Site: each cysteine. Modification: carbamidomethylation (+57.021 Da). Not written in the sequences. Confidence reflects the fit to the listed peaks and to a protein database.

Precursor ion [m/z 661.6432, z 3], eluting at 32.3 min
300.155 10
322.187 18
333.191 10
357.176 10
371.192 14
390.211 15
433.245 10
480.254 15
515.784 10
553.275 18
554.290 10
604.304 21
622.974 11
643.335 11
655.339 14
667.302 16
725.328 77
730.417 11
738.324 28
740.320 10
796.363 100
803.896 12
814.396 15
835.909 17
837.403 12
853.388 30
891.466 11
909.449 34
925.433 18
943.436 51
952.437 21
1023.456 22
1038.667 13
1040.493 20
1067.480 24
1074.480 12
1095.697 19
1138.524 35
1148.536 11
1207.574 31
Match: QLVDADTAEMIAGDYGWK (good, 90%)
Elemental formula: C87H131N21O30S
Intensity explained: 47%
Cleavages seen: 8 of 17
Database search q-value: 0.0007
Source protein: Translation initiation factor IF-2 (infB, Q1DAM6)
Position in protein: 529-546
Organism: Myxococcus xanthus
Termini: one end was not made by the enzyme
Order not shown by the fragments: Q1-A8, G13-D14, W17-K18
Fragment annotation:
333.19: y2
390.21: y3
553.28: y4
725.33: y6
796.36: y7
909.45: y8
1040.49: y9
814.40: b8
943.44: b9
1074.48: b10
1023.46: y9-17
925.43: b9-18
357.18: int IAGD

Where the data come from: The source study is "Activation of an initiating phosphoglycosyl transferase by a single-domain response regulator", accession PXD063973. The sample under study is from Myxococcus xanthus DK 1622. Cells grown exponentially in 1% CTT broth; whole-cell SLS lysis, trypsin digest and DIA, or biotin labelling, streptavidin pull-down and on-bead digest with DDA; nanoLC C18, Orbitrap Exploris 480, HCD. The sample: strain: DK1622 background; material: cells. Protease used: trypsin. Run on Orbitrap Exploris 480, fragmented with HCD.